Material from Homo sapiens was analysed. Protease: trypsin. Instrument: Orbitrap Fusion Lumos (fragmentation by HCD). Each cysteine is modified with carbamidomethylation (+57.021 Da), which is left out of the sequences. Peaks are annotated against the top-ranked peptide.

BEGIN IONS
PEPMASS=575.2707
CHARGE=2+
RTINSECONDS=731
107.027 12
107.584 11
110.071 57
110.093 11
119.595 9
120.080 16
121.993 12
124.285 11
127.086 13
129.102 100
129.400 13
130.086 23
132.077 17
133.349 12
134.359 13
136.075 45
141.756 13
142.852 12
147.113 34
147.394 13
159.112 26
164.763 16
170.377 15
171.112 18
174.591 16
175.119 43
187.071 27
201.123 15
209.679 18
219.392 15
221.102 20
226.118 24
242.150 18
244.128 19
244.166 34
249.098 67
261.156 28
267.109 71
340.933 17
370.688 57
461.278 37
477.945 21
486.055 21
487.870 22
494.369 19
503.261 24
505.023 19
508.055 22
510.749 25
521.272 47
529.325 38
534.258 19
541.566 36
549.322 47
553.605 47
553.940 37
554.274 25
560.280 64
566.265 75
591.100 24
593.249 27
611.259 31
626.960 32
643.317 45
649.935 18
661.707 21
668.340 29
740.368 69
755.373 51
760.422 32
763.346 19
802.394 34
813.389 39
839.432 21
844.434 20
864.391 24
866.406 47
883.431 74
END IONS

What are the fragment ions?
147.11 [y1], 261.16 [y2], 521.27 [y4], 668.34 [y5], 755.37 [y6], 883.43 [y7], 510.75 [y8²⁺], 267.11 [b2], 129.10 [y1-H2O], 130.09 [y1-NH3], 244.13 [y2-NH3], 503.26 [y4-H2O], 866.41 [y7-NH3], 249.10 [b2-H2O], 611.26 [b5-H2O], 566.27 [precursor-H2O²⁺], 110.07 [imm H], 120.08 [imm F], 136.08 [imm Y]

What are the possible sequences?
EHQSFPYNK
Reliability: 99%

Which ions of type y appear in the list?
y1, y2, y4, y5, y6, y7 and y8.

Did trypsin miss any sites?
None.

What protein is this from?
Lethal(3)malignant brain tumor-like protein 3 (L3MBTL3, Q96JM7), residues 253 to 261.